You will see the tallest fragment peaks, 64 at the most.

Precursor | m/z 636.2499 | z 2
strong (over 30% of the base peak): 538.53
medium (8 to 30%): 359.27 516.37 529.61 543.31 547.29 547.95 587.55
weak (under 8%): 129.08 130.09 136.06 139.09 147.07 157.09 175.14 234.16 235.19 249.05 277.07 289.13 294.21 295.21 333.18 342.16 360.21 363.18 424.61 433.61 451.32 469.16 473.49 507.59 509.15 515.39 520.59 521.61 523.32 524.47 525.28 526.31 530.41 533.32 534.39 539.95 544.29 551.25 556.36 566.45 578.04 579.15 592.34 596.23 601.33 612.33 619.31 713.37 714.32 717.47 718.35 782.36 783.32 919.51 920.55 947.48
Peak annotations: none made
First choice: not identified

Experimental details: Organism(s): Mus musculus. The instrument used was Orbitrap Fusion Lumos. Expect fragment mass errors of up to 0.5 m/z.